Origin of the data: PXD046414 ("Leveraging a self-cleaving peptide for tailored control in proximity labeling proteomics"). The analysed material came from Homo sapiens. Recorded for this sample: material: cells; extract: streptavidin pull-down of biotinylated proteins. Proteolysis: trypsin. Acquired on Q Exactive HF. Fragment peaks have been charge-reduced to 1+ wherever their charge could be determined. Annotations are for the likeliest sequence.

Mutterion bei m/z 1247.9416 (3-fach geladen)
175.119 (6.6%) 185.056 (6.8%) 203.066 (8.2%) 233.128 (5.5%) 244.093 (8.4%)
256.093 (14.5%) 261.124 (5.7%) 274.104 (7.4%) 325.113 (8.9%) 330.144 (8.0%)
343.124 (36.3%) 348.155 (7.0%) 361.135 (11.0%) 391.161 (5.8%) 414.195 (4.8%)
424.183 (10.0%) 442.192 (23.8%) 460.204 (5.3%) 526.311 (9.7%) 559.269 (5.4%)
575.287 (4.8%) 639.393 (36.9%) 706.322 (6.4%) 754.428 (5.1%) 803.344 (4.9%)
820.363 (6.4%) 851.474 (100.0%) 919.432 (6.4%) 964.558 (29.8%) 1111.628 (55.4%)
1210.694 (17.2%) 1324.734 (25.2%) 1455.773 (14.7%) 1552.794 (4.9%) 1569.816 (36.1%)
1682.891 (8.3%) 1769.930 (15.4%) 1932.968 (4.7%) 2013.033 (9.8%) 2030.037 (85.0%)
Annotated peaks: 175.12 -> y1 | 185.06 -> b2-H2O | 203.07 -> b2 | 233.13 -> int(PY-CO) | 244.09 -> int(DQ) | 256.09 -> b3-H2O | 261.12 -> int(PY) | 274.10 -> b3 | 330.14 -> int(PYS-H2O) | 343.12 -> b4-H2O | 348.16 -> int(PYS) | 361.14 -> b4 | 391.16 -> int(DQF) | 442.19 -> b5-H2O | 460.20 -> b5 | 526.31 -> y4 | 559.27 -> b6 | 639.39 -> y5 | 706.32 -> int(PYSINM) | 754.43 -> y6 | 851.47 -> y7 | 964.56 -> y8 | 1111.63 -> y9 | 1210.69 -> y10 | 1324.73 -> y11 | 1455.77 -> y12 | 1552.79 -> y13-NH3 | 1569.82 -> y13 | 1682.89 -> y14 | 1769.93 -> y15 | 2013.03 -> y17-NH3 | 2030.04 -> y17
Best hit: DSASVVDQFFTDTEGLPYSINMNVFLPDITHLR
P(correct): 99%
Mass error: -0.1 ppm | Organism: Homo sapiens | Stretches of unproven order: D1-S2, D7-L16, P17-Y18, T30-L32